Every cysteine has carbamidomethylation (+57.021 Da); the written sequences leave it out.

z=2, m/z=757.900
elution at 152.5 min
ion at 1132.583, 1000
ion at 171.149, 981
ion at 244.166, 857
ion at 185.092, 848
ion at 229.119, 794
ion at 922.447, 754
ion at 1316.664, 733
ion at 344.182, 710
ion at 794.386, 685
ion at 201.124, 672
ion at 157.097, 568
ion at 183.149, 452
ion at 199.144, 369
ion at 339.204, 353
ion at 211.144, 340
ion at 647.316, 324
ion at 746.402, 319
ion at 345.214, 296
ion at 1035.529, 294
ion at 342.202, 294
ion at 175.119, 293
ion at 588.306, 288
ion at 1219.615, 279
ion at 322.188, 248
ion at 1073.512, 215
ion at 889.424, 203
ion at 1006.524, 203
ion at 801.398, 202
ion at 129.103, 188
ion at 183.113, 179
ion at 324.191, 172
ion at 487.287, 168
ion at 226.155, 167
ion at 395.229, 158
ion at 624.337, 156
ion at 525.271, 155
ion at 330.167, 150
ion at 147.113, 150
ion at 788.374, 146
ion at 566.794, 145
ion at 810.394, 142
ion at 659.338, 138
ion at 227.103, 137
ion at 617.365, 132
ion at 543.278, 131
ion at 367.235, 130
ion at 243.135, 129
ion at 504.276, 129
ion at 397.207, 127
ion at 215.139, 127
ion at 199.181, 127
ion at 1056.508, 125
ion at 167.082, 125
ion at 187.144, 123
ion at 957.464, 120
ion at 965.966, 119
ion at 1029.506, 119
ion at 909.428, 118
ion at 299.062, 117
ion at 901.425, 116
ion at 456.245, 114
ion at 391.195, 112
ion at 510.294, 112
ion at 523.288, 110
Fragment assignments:
147.11 → y1
244.17 → y2
345.21 → y3
487.29 → y5
647.32 → y6
794.39 → y7
922.45 → y8
1035.53 → y9
1132.58 → y10
566.79 → y10++
1219.62 → y11
1316.66 → y12
199.14 → b2
129.10 → y1-H2O
226.16 → y2-H2O
171.15 → a2
339.20 → int PLQ
395.23 → int PSPL
523.29 → int PSPLQ
Interpretation: VVPSPLQFCAATPK - fairly high
Modified residues: only the fixed ones
Molecular formula: C69H111N17O19S
Calculated mass: 1513.7963 Da
Intensity explained: 43%

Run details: Sample origin: Homo sapiens. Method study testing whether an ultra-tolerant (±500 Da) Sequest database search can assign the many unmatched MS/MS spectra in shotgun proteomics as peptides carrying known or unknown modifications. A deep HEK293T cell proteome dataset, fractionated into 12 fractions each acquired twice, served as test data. Sample conditions: strain: HEK293T; material: cells; method: Q Exactive, data-dependent MS/MS. The digestion used trypsin. These are HCD spectra.